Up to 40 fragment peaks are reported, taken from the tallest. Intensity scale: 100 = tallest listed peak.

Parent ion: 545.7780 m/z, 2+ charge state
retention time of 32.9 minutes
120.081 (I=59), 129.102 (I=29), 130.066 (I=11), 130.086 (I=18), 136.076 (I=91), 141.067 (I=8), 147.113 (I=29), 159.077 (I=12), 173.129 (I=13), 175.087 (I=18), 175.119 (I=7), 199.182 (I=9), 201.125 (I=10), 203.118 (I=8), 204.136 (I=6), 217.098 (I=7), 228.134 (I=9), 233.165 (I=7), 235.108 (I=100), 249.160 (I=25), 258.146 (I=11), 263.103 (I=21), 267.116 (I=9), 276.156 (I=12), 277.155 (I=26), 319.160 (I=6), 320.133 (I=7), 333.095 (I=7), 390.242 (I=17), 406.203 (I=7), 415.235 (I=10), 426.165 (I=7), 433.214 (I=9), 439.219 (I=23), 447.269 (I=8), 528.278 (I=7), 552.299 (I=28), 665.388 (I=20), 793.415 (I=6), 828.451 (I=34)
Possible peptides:
1) DFYILYEK (99%)
Mods: none; Molecular formula: C54H75N9O15; Theoretical neutral mass: 1089.5383 Da; Backbone bonds with an ion: 6 of 7; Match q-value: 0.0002; Observed mass: 1089.541 Da; Residues the ladder does not order: D1-F2
Annotated peaks: y1+ (147.11), y2+ (276.16), y3+ (439.22), y4+ (552.30), y5+ (665.39), y6+ (828.45), b2+ (263.10), b3+ (426.17), y1-H2O+ (129.10), y1-NH3+ (130.09), y2-H2O+ (258.15), a2+ (235.11), int YI-CO (249.16), int YI (277.16), int YIL (390.24), imm F (120.08), imm Y (136.08)

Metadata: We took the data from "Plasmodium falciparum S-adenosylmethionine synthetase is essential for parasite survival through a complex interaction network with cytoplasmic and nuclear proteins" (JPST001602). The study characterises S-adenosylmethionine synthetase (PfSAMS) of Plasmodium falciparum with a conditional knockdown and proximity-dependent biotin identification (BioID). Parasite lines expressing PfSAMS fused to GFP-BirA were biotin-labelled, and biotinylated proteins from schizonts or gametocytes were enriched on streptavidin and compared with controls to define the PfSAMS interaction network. Sample conditions: organism: Plasmodium falciparum; strain: NF54; extract: streptavidin pull-down of biotinylated proteins; method: nanoLC-MS/MS Orbitrap Exploris 480 DDA positive mode. Digestion of the proteins employed trypsin. How were the ions fragmented? By HCD.